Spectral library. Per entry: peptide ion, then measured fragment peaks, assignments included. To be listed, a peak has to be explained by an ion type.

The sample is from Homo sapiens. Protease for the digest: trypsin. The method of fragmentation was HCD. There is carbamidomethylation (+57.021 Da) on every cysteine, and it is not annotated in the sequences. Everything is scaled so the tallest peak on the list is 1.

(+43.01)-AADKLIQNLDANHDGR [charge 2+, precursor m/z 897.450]
175.119=0.50 = y1
186.087=0.15 = b2
232.141=0.98 = y2
242.150=0.14 = int. IQ
244.129=0.52 = int. DK
347.168=0.20 = y3
429.210=0.13 = b4
484.225=0.17 = y4
524.283=0.28 = b5-H2O
525.269=0.29 = b5-NH3
542.291=0.39 = b5
598.272=0.15 = y5
669.306=1.00 = y6
784.329=0.47 = y7
1011.459=0.50 = y9
1121.512=0.21 = y10-H2O
1122.496=0.40 = y10-NH3
1139.520=0.72 = y10
1252.603=0.97 = y11
1365.689=0.45 = y12
Confidence: 0.99

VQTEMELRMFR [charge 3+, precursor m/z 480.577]
120.082=0.12 = imm. F
158.093=0.10 = y1-NH3
175.120=0.52 = y1
203.104=0.23 = int. TE-CO
211.109=0.43 = b2-NH3
213.088=0.10 = int. TE-H2O
228.135=0.29 = b2
231.099=0.28 = int. TE
261.091=0.13 = int. EM
322.190=0.11 = y2
361.712=0.63 = y5²⁺
453.230=0.30 = y3
491.754=0.44 = y7²⁺
547.272=0.09 = y8-H2O²⁺
592.306=0.22 = y4-NH3
606.800=1.00 = y9²⁺
661.824=0.12 = y10-H2O²⁺
662.311=0.35 = y10-NH3²⁺
670.830=0.10 = y10²⁺
705.391=0.29 = y5-NH3
834.435=0.19 = y6-NH3
965.472=0.21 = y7-NH3
Confidence: 0.99